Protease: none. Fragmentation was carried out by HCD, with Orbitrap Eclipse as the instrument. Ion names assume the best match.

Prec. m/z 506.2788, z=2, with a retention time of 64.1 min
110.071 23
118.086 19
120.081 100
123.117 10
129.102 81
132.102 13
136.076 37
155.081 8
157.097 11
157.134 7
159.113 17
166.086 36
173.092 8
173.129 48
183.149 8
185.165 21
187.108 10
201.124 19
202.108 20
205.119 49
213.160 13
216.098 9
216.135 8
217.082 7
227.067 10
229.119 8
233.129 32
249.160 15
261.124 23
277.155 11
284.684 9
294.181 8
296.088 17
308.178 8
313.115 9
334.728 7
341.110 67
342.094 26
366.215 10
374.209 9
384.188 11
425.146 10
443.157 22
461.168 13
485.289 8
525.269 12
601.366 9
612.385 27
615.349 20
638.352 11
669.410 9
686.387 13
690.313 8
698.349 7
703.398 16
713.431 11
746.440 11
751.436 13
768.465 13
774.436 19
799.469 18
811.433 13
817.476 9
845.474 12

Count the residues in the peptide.
Peptide length = 9 residues.

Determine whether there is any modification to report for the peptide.
No reportable modification.

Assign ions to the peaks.
166.086 y1
294.181 y2
525.269 y5
638.352 y6
751.436 y7
261.124 b2
374.209 b3
277.155 y2-NH3
233.129 a2
120.081 immonium F
136.076 immonium Y

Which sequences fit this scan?
PYLISGSKF (99%)

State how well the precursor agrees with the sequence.
The theoretical m/z is 506.2791, which gives an error of -0.6 ppm.